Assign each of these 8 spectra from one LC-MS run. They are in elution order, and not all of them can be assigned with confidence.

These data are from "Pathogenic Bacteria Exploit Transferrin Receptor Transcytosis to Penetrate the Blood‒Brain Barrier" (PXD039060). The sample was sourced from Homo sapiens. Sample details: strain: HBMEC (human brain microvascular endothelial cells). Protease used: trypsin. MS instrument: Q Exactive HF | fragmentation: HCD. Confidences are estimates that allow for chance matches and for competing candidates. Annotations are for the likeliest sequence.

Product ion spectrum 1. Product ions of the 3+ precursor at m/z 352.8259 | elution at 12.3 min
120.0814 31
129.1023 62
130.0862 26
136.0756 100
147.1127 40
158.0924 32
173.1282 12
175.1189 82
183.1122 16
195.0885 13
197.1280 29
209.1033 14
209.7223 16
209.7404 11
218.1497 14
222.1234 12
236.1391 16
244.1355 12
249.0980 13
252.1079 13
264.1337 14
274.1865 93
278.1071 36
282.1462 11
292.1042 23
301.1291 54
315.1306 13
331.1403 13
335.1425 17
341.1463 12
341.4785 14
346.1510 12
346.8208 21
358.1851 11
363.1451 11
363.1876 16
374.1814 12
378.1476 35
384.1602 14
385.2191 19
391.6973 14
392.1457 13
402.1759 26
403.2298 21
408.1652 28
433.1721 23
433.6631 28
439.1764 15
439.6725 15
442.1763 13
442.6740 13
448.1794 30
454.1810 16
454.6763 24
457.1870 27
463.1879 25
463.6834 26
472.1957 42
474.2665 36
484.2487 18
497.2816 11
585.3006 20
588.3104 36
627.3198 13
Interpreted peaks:
175.1189  y1 +R
274.1865  y2 +V
403.2298  y3 +E
474.2665  y4 +A
408.1652  y7 2+ +SSE[Cation:Ca]
472.1957  y8 2+ +Q
315.1306  y8 3+
158.0924  y1-NH3
385.2191  y3-H2O
463.1879  y8-H2O 2+
463.6834  y8-NH3 2+
346.8208  prec-H2O 3+
Match: LQSSEAEVR and a calcium ion in place of two protons (+37.947 Da), position not fixed by the fragments
Estimated probability: 0.90

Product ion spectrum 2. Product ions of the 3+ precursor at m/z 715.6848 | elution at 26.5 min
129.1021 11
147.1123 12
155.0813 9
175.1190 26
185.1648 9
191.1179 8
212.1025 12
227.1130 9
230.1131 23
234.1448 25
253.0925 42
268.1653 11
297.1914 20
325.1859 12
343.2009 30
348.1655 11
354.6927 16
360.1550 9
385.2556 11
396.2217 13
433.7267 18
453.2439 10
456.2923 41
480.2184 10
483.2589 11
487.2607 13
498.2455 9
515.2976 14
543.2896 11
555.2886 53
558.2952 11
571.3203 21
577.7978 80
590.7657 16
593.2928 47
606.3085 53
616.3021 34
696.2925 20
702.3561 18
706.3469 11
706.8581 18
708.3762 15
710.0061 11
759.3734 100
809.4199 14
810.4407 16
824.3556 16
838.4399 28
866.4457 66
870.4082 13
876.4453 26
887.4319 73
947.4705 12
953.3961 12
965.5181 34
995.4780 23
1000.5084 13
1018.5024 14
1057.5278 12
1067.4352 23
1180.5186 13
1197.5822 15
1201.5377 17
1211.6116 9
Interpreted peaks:
175.1190  y1 +R
385.2556  y3 +PI
456.2923  y4 +A
571.3203  y5 +D
708.3762  y6 +H
354.6927  y6 2+
809.4199  y7 +T
866.4457  y8 +G
433.7267  y8 2+
965.5181  y9 +V
483.2589  y9 2+
253.0925  b2 +HD
480.2184  b4 +LN
696.2925  b6 +TD
824.3556  b7 +Q
953.3961  b8 +E
1067.4352  b9 +N
1180.5186  b10 +L
590.7657  b10 2+
995.4780  y18-H2O 2+
348.1655  b3-H2O
710.0061  prec-NH3 3+
Match: HDLNTDQENLVGTHDAPIR
Estimated probability: 0.99
Formula: C89H141N29O33

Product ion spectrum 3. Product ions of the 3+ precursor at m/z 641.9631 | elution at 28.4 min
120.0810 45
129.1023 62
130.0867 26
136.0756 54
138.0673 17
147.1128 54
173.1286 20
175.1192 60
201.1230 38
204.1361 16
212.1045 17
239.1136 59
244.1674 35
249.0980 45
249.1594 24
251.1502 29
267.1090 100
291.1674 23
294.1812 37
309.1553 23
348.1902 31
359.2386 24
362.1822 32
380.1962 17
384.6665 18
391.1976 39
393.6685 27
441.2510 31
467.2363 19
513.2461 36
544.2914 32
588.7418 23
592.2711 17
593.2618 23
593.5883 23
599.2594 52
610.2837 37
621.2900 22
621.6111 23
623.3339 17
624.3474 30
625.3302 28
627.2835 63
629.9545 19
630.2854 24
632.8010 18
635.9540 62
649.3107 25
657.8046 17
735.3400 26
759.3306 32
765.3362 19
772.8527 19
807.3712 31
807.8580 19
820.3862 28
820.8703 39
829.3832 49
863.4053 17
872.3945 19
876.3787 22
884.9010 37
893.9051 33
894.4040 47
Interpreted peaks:
147.1128  y1 +K
204.1361  y2 +G
291.1674  y3 +S
649.3107  y6 +ETQ
657.8046  y12 2+
772.8527  y14 2+ +TE
829.3832  y15 2+ +L
893.9051  y16 2+ +E
267.1090  b2 +HE
380.1962  b3 +L
610.2837  b5 +TE
362.1822  b6 2+ +I
588.7418  b10 2+
129.1023  y1-H2O
130.0867  y1-NH3
820.3862  y15-H2O 2+
820.8703  y15-NH3 2+
884.9010  y16-H2O 2+
249.0980  b2-H2O
592.2711  b5-H2O
239.1136  a2
635.9540  prec-H2O 3+
894.4040  y16 2+ isotope
Match: HELTEISNVDVETQSGK with a potassium ion in place of a proton (+37.956 Da); the site is not settled
Estimated probability: 0.90

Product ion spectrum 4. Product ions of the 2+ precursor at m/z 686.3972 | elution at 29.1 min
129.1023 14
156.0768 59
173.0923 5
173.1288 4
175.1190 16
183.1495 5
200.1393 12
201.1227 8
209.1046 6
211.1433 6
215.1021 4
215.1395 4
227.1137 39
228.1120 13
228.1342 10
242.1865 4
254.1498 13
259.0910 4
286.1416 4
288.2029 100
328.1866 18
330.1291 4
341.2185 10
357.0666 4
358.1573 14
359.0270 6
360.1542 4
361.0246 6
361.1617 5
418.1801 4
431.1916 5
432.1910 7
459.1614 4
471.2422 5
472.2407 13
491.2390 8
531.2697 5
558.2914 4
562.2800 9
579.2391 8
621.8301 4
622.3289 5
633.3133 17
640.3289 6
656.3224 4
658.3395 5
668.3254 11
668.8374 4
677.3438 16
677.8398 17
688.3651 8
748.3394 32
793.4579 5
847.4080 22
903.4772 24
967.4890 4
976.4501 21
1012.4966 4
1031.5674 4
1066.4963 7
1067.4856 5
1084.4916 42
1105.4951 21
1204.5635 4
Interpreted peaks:
903.4772  y9
1031.5674  y10 +K
228.1342  b2 +NL
341.2185  b3 +L
129.1023  y1-H2O
200.1393  a2
Match: NLLKPISVEGSSK
Estimated probability: 0.30

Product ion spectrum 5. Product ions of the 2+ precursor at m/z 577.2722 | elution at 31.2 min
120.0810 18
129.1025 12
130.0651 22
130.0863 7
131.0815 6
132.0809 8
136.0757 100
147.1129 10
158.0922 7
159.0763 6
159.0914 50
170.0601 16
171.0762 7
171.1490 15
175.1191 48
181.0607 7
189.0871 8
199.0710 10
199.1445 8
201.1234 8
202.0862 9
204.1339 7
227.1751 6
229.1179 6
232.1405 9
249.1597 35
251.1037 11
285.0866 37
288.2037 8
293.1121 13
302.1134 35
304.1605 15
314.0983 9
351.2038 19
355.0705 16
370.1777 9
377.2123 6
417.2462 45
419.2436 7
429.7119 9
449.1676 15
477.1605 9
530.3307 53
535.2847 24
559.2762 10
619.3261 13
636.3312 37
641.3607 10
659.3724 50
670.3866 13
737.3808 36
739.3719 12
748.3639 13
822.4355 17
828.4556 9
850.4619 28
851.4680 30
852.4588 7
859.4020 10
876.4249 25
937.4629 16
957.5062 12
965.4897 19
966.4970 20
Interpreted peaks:
175.1191  y1 +R
304.1605  y2 +E
417.2462  y3 +L
530.3307  y4 +I
659.3724  y5 +E
822.4355  y6 +Y
937.4629  y7 +D
158.0922  y1-NH3
641.3607  y5-H2O
199.0710  b2-H2O
314.0983  b3-H2O
477.1605  b4-H2O
189.0871  a2
136.0757  Y immonium
Match: ESDYEILER
Estimated probability: 0.99
Formula: C49H76N12O20

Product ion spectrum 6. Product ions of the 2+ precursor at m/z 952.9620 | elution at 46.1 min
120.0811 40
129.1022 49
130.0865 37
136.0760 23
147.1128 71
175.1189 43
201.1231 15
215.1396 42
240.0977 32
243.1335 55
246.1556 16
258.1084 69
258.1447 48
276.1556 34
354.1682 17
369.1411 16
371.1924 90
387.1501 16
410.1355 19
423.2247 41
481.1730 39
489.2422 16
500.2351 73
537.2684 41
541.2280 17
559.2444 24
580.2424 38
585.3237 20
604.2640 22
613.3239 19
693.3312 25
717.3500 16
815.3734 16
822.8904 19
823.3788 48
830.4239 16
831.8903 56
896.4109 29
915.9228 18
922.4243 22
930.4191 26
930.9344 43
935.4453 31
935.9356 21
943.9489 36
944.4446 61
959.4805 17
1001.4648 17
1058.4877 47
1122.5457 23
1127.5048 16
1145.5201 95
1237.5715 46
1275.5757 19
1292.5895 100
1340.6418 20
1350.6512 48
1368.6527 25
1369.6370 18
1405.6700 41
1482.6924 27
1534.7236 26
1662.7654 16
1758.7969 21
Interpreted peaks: no assignments
Match: none found

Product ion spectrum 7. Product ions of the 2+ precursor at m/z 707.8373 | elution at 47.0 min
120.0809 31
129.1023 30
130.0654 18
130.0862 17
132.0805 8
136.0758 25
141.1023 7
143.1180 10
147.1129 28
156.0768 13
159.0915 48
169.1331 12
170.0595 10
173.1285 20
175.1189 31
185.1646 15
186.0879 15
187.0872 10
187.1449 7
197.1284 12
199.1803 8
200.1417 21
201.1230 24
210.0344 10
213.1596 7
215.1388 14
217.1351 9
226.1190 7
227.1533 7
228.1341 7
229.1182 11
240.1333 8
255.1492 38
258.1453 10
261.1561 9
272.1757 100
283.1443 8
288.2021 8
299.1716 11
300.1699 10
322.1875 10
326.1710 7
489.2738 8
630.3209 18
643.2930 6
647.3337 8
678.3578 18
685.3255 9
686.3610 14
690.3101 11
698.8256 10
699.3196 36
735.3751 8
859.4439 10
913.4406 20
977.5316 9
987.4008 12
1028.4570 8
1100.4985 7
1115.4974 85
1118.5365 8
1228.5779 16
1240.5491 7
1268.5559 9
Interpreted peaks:
147.1129  y1 +K
913.4406  y7
1028.4570  y8 +D
1115.4974  y9 +S
1228.5779  y10 +I
300.1699  b2 +WI
1268.5559  b10
129.1023  y1-H2O
130.0862  y1-NH3
1100.4985  b9-NH3
272.1757  a2
698.8256  prec-H2O 2+
699.3196  prec-NH3 2+
159.0915  W immonium
Match: WISDWNLTTEK + a sodium ion in place of a proton (+21.982 Da) (site open)
Estimated probability: 0.90

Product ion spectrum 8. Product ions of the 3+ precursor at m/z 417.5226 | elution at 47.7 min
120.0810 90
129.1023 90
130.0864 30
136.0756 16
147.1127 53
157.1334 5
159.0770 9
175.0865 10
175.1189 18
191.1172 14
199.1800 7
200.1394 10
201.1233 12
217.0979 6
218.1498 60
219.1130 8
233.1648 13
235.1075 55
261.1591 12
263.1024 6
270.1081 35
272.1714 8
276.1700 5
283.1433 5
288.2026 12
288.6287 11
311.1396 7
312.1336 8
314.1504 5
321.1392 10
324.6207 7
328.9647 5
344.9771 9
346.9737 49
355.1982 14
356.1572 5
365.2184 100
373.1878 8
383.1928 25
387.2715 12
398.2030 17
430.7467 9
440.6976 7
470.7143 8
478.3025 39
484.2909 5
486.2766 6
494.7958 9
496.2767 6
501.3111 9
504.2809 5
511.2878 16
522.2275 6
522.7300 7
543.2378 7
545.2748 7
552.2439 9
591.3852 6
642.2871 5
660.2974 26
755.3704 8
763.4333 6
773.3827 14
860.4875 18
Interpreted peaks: no assignments
Match: unidentified